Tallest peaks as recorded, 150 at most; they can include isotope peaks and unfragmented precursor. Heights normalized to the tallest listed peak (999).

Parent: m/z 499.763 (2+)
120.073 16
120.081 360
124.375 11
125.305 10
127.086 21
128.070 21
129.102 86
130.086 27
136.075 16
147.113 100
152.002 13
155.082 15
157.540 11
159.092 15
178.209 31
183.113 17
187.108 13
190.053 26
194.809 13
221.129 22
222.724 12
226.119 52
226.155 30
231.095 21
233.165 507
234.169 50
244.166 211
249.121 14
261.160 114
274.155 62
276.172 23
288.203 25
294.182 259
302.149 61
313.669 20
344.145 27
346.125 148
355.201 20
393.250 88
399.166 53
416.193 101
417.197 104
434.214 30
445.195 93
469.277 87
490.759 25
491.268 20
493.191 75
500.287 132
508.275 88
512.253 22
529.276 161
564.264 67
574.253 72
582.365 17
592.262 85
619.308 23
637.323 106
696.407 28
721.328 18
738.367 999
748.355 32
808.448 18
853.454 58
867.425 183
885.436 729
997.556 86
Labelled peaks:
y1: 147.11
y2: 294.18
y3: 393.25
y4: 508.28
y5: 637.32
y6: 738.37
y7: 885.44
b2: 261.16
y1-H2O: 129.10
y1-NH3: 130.09
y2-H2O: 276.17
y5-H2O: 619.31
y7-H2O: 867.43
y7-H2O++: 434.21
a2: 233.17
precursor-H2O++: 490.76
EDV internal: 344.15
TED internal: 346.13
TEDV internal: 445.20
FTED internal: 493.19
imm. F: 120.08
a2 M+1: 234.17
Proposed sequence: IFTEDVFK
Estimated confidence: high, 99%
PTMs: none; Theoretical neutral mass: 997.5120 Da; Share of listed intensity explained: 68%; Bond coverage: 7 of 7; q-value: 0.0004; Protein: microsomal epoxide hydrolase (LOC113501466, A0A7E5WCQ5); Location: 466-473; Organism: Trichoplusia ni

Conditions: Species in the dataset: Spodoptera frugiperda and Trichoplusia ni. Conditions of this sample: strain: High Five; material: cells; extract: tryptic peptides, high pH reversed-phase prefractionated; method: MaxQuant Andromeda peak list, HCD FTMS. Protease: trypsin. Fragment peaks have been charge-reduced to 1+ wherever their charge could be determined.